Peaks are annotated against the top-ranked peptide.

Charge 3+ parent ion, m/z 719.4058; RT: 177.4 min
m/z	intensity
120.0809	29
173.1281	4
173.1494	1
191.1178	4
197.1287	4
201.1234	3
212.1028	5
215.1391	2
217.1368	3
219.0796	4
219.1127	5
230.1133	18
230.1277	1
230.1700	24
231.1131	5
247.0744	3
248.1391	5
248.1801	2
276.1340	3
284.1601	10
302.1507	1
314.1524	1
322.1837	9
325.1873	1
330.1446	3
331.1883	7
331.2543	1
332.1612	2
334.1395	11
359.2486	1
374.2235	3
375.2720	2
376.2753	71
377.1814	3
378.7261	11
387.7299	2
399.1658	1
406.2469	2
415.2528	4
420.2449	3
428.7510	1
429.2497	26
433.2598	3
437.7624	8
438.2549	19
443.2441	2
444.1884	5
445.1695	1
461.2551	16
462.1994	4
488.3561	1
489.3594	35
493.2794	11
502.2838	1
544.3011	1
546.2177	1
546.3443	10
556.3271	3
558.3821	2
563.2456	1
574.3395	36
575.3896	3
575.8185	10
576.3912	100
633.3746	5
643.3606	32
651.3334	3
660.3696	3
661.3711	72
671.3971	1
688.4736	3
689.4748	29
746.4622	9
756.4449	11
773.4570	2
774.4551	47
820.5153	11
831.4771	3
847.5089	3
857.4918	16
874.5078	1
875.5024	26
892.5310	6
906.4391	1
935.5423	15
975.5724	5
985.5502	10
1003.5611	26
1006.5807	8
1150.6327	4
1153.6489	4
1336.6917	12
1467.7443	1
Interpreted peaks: 376.28: y(1), 489.36: y(2), 576.39: y(3), 689.47: y(4), 820.52: y(5), 935.54: y(6), 1006.58: y(7), 1153.65: y(8), 374.22: b(2), 461.26: b(3), 574.34: b(4), 661.37: b(5), 774.46: b(6), 875.50: b(7), 1003.56: b(8), 1150.63: b(9), 1336.69: b(11), 1467.74: b(12), 359.25: y(1)-NH3, 558.38: y(3)-H2O, 443.24: b(3)-H2O, 556.33: b(4)-H2O, 643.36: b(5)-H2O, 756.44: b(6)-H2O, 857.49: b(7)-H2O, 985.55: b(8)-H2O, 433.26: a(3), 546.34: a(4), 633.37: a(5), 746.46: a(6), 847.51: a(7), 975.57: a(8), 173.13: int. SL-CO, 191.12: int. FA-CO, 197.13: int. LT-H2O, 201.12: int. SL, 212.10: int. TQ-H2O, 215.14: int. LT, 219.08: int. DM-CO, 219.11: int. FA, 230.11: int. TQ, 247.07: int. DM, 248.14: int. QF-CO, 276.13: int. QF, 314.15: int. MIS-H2O, 332.16: int. MIS, 334.14: int. FAD, 377.18: int. TQF, 415.25: int. LSLT, 462.20: int. QFAD, 120.08: immonium F, 230.17: intact tag
ID: [TMT6plex]-SGSLSLTQFADMISLK[TMT6plex] [very strong, 99%]
Mods: a TMT 6/10/11-plex tag on the N-terminus and a TMT 6/10/11-plex tag on K16; Share of listed intensity explained: 81%; Organism: Homo sapiens

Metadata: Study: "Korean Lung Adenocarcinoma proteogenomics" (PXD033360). Taxon: Homo sapiens. Digestion enzyme: trypsin. The instrument was Q Exactive, and the fragmentation method was HCD.